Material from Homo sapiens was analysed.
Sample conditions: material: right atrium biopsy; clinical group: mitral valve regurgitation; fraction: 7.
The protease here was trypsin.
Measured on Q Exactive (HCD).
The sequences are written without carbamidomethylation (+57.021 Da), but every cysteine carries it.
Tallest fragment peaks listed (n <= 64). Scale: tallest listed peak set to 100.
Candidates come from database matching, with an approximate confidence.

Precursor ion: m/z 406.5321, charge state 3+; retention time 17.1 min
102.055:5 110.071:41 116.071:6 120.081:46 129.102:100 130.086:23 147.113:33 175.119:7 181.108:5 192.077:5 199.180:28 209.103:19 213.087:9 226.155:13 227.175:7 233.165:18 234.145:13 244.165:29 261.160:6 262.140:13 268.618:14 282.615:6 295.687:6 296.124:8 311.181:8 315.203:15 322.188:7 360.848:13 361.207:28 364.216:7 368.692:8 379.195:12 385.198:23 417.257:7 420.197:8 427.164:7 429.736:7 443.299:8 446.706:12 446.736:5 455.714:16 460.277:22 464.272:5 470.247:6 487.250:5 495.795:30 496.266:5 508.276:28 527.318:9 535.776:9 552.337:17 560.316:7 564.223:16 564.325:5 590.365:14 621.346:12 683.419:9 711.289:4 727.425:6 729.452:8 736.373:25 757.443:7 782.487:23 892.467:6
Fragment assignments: y1-H2O (129.102); F immonium (120.081); H immonium (110.071); y1 (147.113); y2 (244.165); y1-NH3 (130.086); precursor-CH4SO^3 (385.198); b5-CH4SO (564.223); y3 (315.203); y5 (590.365); y2-H2O (226.155); y9^2 (535.776); b3-CH4SO (296.124); y4 (443.299); b4-CH4SO (427.164); y7^2 (429.736); y6^2 (364.216); y5^2 (295.687); y6 (727.425); y8^2 (487.250); b6-CH4SO (711.289)
Candidate: M(ox)PDMHFKAPK, 0.99
Modifications: oxidation on M1
Cleavages seen: 9 of 9
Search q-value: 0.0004
Source protein: Neuroblast differentiation-associated protein AHNAK (AHNAK, Q09666)
Stretches of unproven order: none